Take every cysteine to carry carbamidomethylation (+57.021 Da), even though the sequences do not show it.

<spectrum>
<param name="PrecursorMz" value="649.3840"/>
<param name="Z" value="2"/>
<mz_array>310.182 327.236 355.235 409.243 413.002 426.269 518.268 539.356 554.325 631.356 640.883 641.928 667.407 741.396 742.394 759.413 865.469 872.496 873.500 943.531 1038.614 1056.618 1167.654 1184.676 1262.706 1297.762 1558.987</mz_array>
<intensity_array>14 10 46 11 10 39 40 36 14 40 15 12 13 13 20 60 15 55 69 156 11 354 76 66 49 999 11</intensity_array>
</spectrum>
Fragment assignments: 518.268 (y4) | 631.356 (y5 +L) | 759.413 (y6 +Q) | 872.496 (y7 +L) | 943.531 (y8 +A) | 1056.618 (y9 +L) | 1184.676 (y10 +Q) | 355.235 (b3 +IQL) | 426.269 (b4 +A) | 539.356 (b5 +L) | 667.407 (b6 +Q) | 742.394 (y6-NH3) | 1167.654 (y10-NH3) | 409.243 (b4-NH3) | 327.236 (a3) | 1297.762 (parent)
Top candidate: IQLALQLAHYK (confidence 0.99)
PTMs: none | Molecular formula: C61H100N16O15 | Calculated monoisotopic mass: 1296.7554 Da | Precursor mass error: -1.5 ppm | Intensity explained: 90% | Bond coverage: 7 of 10 | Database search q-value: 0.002 | Specificity: one end was not made by the enzyme | Stretches of unproven order: A8-K11

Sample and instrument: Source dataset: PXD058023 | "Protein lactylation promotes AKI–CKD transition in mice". Species sampled: Mus musculus. Recorded for this sample: material: kidney. Peptides were generated by digestion with trypsin. Mass spectrometer: timsTOF Pro. Fragments with a clear isotope pattern were recalculated as singly charged ions.